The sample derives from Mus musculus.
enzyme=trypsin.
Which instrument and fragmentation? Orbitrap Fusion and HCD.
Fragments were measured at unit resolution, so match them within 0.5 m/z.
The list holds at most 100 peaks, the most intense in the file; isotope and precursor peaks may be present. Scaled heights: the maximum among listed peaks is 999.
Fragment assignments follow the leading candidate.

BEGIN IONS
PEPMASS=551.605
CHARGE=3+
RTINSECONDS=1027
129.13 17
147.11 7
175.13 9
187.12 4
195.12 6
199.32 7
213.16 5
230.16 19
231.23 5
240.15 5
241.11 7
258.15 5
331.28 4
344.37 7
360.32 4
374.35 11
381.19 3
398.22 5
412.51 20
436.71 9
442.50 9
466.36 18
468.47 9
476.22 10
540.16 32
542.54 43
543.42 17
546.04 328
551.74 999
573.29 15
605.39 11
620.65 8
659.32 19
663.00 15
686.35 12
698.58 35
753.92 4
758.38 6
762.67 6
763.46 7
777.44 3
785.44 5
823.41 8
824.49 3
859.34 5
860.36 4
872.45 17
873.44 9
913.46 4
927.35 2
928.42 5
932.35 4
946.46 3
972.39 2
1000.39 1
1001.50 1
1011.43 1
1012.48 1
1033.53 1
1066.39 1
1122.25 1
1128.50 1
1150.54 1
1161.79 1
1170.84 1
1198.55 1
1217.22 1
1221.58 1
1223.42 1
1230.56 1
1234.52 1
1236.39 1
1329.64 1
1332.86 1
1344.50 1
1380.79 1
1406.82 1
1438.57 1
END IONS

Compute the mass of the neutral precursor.
That works out to 1651.793 Da: (m/z − 1.00728) × 3.

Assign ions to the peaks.
m/z 175.13: y1
m/z 686.35: y6
m/z 823.41: y7
m/z 412.51: y7(2+)
m/z 476.22: y8(2+)
m/z 605.39: y10(2+)
m/z 663.00: y11(2+)
m/z 442.50: y11(3+)
m/z 698.58: y12(2+)
m/z 241.11: b2-NH3
m/z 824.49: y7 M+1

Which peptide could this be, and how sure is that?
QEADEEKHLNQGVR [firm, 99%]

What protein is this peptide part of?
Ephrin type-A receptor 4 (Epha4, Q03137), residues 581 to 594.

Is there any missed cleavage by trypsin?
1, located after K7.

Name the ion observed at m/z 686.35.
It is y6 at m/z 686.35: the last 6 residues (LNQGVR), charge 1+.